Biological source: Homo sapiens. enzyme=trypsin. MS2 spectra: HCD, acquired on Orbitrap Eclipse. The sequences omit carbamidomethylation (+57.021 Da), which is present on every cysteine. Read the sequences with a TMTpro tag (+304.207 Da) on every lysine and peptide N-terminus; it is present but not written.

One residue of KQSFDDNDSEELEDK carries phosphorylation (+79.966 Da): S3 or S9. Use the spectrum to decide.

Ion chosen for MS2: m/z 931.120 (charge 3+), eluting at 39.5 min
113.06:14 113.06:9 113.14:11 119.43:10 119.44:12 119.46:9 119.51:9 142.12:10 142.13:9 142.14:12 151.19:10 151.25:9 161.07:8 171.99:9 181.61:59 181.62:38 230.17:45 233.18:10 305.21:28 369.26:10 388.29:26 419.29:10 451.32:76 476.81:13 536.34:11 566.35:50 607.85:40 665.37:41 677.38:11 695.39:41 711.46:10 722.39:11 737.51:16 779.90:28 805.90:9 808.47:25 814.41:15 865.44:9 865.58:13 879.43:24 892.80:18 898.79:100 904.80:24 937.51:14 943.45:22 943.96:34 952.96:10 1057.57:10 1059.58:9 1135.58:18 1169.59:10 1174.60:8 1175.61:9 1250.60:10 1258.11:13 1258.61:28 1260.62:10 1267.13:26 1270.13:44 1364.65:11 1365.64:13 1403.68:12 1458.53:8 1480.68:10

Fits S9, not S3: b5++ at 607.85, b6++ at 665.37 and b8++ at 779.90. Site assignment: S9 (KQSFDDNDS[Phospho]EELEDK).

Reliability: 0.99
Peaks accounted for: 451.32 -> y1 +K, 566.35 -> y2 +D, 695.39 -> y3 +E, 808.47 -> y4 +L, 937.51 -> y5 +E, 737.51 -> b1 +K, 369.26 -> b1++, 865.58 -> b2 +Q, 476.81 -> b3++ +S, 607.85 -> b5++ +FD, 665.37 -> b6++ +D, 722.39 -> b7++ +N, 779.90 -> b8++ +D, 677.38 -> y3-H2O, 1135.58 -> y7-H3PO4, 1250.60 -> y8-H3PO4, 1364.65 -> y9-H3PO4, 814.41 -> b9-H3PO4++, 943.45 -> b11-H3PO4++, 305.21 -> intact tag, 943.96 -> b11-H3PO4++ isotope, 1365.64 -> y9-H3PO4 isotope